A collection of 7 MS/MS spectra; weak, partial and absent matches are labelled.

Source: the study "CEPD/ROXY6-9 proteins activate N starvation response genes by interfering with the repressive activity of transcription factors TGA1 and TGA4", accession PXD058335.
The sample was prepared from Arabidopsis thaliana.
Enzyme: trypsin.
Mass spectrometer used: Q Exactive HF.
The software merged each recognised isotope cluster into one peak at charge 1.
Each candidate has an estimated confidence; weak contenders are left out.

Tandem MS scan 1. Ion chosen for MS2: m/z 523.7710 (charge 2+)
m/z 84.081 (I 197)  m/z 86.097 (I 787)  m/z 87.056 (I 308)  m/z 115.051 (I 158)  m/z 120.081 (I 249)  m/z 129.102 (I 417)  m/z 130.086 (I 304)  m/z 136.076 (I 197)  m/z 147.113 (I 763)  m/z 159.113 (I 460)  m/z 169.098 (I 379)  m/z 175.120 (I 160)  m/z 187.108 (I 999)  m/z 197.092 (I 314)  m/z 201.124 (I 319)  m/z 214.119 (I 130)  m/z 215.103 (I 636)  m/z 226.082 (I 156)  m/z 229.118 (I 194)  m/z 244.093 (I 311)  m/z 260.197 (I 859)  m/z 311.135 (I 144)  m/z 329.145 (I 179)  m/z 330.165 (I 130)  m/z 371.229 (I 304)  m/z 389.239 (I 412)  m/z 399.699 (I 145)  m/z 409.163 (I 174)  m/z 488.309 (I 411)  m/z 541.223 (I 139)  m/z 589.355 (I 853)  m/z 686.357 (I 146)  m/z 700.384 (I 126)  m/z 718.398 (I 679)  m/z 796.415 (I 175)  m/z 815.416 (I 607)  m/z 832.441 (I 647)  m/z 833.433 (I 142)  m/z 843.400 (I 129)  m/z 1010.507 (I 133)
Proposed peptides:
1) (+27.99)-SVNETVELK, probability 0.85
2) S(+27.99)VNETVELK, probability 0.05
Chemical formula: C44H75N11O18; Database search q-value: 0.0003
Interpreted peaks for the first candidate: 84.081 is immonium K-NH3, 86.097 is immonium L/I, 87.056 is immonium N, 129.102 is y1-H2O, 130.086 is y1-NH3, 147.113 is y1, 187.108 is a2, 197.092 is b2-H2O, 201.124 is int(TV), 214.119 is int(VN), 215.103 is b2, 226.082 is int(NE-H2O), 229.118 is int(VE), 244.093 is int(NE), 260.197 is y2, 311.135 is b3-H2O, 329.145 is b3, 330.165 is int(ETV), 371.229 is y3-H2O, 389.239 is y3, 488.309 is y4, 541.223 is b5-H2O, 589.355 is y5, 700.384 is y6-H2O, 718.398 is y6, 815.416 is y7-NH3, 832.441 is y7

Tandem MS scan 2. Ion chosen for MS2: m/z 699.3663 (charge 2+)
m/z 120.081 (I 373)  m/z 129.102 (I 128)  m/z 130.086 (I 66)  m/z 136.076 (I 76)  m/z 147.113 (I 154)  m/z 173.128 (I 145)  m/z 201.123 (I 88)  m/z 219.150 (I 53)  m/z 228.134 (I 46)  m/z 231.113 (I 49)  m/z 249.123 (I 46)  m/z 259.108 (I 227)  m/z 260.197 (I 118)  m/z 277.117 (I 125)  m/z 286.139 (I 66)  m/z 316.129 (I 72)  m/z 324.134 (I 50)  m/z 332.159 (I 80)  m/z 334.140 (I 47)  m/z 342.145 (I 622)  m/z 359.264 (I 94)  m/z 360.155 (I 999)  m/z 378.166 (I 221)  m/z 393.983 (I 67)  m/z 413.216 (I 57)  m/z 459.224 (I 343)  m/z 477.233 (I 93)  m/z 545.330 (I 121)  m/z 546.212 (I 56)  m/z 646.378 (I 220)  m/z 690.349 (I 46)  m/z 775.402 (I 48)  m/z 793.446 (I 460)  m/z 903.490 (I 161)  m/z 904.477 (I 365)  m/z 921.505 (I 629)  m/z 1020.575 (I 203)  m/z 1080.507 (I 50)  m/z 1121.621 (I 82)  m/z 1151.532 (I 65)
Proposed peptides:
1) (+27.99)-FTTVQFTGEVLK, probability 0.85
2) FT(+27.99)TVQFTGEVLK, probability 0.05
Chemical formula: C65H100N14O20; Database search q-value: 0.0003
Interpreted peaks for the first candidate: 120.081 is immonium F, 129.102 is y1-H2O, 130.086 is y1-NH3, 147.113 is y1, 173.128 is int(TV-CO), 201.123 is int(TV), 228.134 is int(VQ), 249.123 is a2, 259.108 is b2-H2O, 260.197 is y2, 277.117 is b2, 286.139 is int(GEV), 359.264 is y3, 360.155 is b3-H2O, 378.166 is b3, 459.224 is b4-H2O, 477.233 is b4, 545.330 is y5, 646.378 is y6, 793.446 is y7, 903.490 is y8-H2O, 904.477 is y8-NH3, 921.505 is y8, 1020.575 is y9, 1121.621 is y10

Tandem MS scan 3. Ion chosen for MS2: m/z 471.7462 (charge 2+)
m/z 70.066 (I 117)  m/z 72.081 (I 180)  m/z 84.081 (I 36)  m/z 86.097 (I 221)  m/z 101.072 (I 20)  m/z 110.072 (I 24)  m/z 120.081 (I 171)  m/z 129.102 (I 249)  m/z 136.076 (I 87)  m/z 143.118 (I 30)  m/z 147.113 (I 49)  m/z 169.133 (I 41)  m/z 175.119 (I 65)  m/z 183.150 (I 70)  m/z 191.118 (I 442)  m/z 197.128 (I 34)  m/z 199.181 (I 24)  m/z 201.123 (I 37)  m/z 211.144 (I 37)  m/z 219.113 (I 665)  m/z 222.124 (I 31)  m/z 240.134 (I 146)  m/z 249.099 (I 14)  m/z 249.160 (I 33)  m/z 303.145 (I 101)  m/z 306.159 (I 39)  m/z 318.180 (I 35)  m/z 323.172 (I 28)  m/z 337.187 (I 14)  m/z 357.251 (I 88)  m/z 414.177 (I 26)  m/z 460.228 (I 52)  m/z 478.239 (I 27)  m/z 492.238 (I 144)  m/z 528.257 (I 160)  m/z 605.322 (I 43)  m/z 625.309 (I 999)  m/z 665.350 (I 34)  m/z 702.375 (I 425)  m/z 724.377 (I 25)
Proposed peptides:
1) AFVPPQHF, probability 0.95
Chemical formula: C47H63N11O10; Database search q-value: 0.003
Interpreted peaks: 70.066 is immonium P, 72.081 is immonium V, 101.072 is immonium Q, 110.072 is immonium H, 120.081 is immonium F, 169.133 is int(VP-CO), 191.118 is a2, 197.128 is int(VP), 219.113 is b2, 303.145 is y2, 318.180 is b3, 323.172 is int(PPQ), 414.177 is y3-NH3, 460.228 is int(PPQH), 528.257 is y4, 625.309 is y5, 724.377 is y6

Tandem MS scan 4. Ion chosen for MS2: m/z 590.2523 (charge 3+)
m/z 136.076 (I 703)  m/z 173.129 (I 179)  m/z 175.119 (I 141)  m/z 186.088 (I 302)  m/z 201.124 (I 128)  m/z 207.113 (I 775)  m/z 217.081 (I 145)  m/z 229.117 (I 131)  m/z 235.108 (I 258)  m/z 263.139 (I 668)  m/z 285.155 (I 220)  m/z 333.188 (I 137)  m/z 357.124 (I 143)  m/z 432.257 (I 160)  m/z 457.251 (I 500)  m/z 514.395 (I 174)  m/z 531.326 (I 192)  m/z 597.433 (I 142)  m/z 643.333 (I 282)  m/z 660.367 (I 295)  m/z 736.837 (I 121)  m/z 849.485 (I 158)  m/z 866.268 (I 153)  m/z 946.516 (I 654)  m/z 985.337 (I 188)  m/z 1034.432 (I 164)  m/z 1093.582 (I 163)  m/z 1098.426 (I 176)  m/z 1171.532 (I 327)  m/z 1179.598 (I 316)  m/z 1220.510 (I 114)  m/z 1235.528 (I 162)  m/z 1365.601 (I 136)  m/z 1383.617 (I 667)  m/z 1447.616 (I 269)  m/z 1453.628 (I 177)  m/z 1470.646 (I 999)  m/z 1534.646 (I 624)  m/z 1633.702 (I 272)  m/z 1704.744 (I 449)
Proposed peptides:
1) AYSPDFM(+15.99)FIWPNAR with a calcium ion in place of two protons (+37.947 Da) (unlocalised), probability 0.40
Interpreted peaks: 136.076 is immonium Y, 175.119 is y1, 207.113 is a2, 235.108 is b2, 457.251 is y4, 643.333 is y5, 866.268 is b7, 1383.617 is y11-CH4SO, 1447.616 is y11, 1470.646 is y12-CH4SO, 1534.646 is y12, 1633.702 is y13-CH4SO

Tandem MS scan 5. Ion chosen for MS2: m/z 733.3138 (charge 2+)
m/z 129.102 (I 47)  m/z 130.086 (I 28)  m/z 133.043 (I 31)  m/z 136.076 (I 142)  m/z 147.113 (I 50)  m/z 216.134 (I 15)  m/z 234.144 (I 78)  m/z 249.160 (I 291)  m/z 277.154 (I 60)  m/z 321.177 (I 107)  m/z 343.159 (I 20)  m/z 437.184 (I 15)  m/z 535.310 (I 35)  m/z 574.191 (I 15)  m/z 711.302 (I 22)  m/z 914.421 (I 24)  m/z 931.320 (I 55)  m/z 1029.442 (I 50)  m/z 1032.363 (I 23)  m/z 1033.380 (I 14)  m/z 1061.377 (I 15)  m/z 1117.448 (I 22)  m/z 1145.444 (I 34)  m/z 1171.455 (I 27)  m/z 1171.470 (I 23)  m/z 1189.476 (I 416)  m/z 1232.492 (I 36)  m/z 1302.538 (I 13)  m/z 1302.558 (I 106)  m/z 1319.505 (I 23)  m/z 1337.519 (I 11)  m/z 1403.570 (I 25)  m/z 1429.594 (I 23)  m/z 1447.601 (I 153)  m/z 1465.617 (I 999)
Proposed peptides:
1) YIC(+57.02)DNQDTISSK with a sodium ion in place of a proton (+21.982 Da) (unlocalised), probability 0.90
Interpreted peaks: 129.102 is y1-H2O, 130.086 is y1-NH3, 133.043 is immonium C(cam), 136.076 is immonium Y, 147.113 is y1, 216.134 is y2-H2O, 234.144 is y2, 249.160 is a2, 277.154 is b2, 321.177 is y3, 437.184 is b3, 535.310 is y5, 574.191 is b4, 931.320 is b7, 1029.442 is y9, 1032.363 is b8, 1145.444 is b9, 1171.470 is y10-H2O, 1189.476 is y10, 1232.492 is b10, 1302.558 is y11, 1319.505 is b11, 1465.617 is parent

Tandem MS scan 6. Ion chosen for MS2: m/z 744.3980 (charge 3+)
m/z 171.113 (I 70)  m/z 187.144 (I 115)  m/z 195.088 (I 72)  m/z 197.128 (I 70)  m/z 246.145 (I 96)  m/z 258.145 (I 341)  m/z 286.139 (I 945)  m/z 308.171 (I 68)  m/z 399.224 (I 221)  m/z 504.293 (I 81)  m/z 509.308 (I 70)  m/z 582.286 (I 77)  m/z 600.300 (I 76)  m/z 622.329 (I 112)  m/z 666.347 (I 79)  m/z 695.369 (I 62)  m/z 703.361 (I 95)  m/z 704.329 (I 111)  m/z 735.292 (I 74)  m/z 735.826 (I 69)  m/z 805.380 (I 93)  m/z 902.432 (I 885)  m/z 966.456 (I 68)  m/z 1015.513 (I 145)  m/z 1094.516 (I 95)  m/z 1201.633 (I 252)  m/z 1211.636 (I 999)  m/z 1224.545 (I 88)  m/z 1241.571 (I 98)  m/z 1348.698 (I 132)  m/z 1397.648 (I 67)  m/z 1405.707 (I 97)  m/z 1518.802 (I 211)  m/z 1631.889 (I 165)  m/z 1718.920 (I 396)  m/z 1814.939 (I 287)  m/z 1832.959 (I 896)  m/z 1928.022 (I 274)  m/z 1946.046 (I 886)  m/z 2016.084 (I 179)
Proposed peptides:
1) (+27.99)-SAVLNSLIGHPVLPTGENGATR, probability 0.65
2) S(+27.99)AVLNSLIGHPVLPTGENGATR, probability 0.20
Interpreted peaks for the first candidate: 171.113 is int(AV), 195.088 is int(GH), 197.128 is int(PV), 258.145 is a3, 286.139 is b3, 308.171 is int(IGH), 399.224 is b4, 582.286 is b6-H2O, 600.300 is b6, 695.369 is b7-H2O, 703.361 is y14++, 704.329 is y7, 805.380 is y8, 902.432 is y9, 1015.513 is y10, 1211.636 is y12, 1348.698 is y13, 1405.707 is y14, 1518.802 is y15, 1631.889 is y16, 1718.920 is y17, 1814.939 is y18-H2O, 1832.959 is y18, 1928.022 is y19-H2O, 1946.046 is y19

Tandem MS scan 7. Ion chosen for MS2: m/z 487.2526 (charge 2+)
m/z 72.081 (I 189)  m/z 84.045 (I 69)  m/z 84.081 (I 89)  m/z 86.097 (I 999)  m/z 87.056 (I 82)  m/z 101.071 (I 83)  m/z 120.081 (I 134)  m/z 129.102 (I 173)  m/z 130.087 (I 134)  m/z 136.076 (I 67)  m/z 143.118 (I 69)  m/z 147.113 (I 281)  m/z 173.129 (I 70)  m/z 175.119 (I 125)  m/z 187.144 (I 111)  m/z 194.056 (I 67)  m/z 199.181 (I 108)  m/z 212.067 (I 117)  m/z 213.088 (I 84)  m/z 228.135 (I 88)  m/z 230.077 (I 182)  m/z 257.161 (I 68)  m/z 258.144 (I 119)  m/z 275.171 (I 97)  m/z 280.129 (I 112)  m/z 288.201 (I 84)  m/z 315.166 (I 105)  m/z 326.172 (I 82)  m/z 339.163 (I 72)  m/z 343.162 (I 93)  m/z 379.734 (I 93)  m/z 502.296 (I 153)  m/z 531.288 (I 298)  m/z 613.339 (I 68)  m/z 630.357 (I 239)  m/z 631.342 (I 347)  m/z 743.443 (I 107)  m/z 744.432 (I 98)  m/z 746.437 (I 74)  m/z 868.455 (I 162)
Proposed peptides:
1) (+27.99)-SNLENLQK, probability 0.75
2) S(+27.99)NLENLQK, probability 0.10
Interpreted peaks for the first candidate: 84.045 is immonium E-H2O, 84.081 is immonium K-NH3, 86.097 is immonium L/I, 87.056 is immonium N, 101.071 is immonium Q, 129.102 is y1-H2O, 130.087 is y1-NH3, 147.113 is y1, 212.067 is b2-H2O, 228.135 is int(NL), 230.077 is b2, 257.161 is y2-H2O, 258.144 is y2-NH3, 275.171 is y2, 315.166 is a3, 343.162 is b3, 502.296 is y4, 613.339 is y5-H2O, 631.342 is y5, 744.432 is y6